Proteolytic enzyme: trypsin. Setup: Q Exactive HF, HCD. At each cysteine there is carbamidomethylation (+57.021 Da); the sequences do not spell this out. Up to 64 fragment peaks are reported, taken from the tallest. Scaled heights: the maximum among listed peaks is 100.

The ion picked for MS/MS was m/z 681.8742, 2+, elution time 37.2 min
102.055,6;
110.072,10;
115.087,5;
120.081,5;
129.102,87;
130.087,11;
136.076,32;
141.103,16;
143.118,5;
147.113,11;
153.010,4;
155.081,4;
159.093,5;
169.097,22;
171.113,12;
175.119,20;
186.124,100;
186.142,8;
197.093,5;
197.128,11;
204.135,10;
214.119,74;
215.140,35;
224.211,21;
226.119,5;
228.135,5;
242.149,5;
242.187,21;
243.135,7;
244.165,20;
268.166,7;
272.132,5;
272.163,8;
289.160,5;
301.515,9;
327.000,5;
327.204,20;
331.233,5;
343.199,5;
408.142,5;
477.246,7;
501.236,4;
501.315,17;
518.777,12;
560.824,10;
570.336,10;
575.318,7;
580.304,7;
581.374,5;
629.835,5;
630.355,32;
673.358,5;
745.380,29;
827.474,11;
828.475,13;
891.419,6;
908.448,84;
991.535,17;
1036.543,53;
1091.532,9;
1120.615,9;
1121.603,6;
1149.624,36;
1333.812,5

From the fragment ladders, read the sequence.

The neutral mass calculated from the precursor m/z 681.8742 and charge 2+ is 1361.734 Da.

From the C-terminus, the y series, with water plus one proton (19.018) as its origin:
y1 175.119: +156.101 = R
y2 289.160: +114.041 = N
y4 501.315: +212.155 = a gap that could be L/I + V
y5 630.355: +129.040 = E
y6 745.380: +115.025 = D
y7 908.448: +163.068 = Y
y8 1036.543: +128.095 = K
y9 1149.624: +113.081 = L/I
End of the y ladder to MH+: 213.12 = a gap that could be G + R, or N + V

The b series goes from the N-terminus, and its starting value is a proton (1.007):
b2 214.119: +213.112 = a gap that could be G + R, or N + V
b3 327.204: +113.085 = L/I

Combined: [gap 213.112]LKYDE[gap 212.155]NR. These steps give only the mass of each gap. L = Leu or Ile.

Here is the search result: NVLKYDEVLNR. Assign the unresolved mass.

213.112 Da is NV, whose residues add up to 213.111.
212.155 Da is VL, whose residues add up to 212.152.
Total: 1361.730 Da calculated, 1361.734 Da from the precursor.

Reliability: confident, 99%
Peak assignments:
* 175.119 = y1
* 289.160 = y2
* 501.315 = y4
* 630.355 = y5
* 745.380 = y6
* 908.448 = y7
* 1036.543 = y8
* 518.777 = y8(2+)
* 1149.624 = y9
* 575.318 = y9(2+)
* 214.119 = b2
* 327.204 = b3
* 272.132 = y2-17
* 891.419 = y7-17
* 197.093 = b2-17
* 186.124 = a2
* 673.358 = precursor-17(2+)
* 228.135 = int. LN
* 242.187 = int. LK
* 408.142 = int. YDE
* 102.055 = Imm-E
* 136.076 = Imm-Y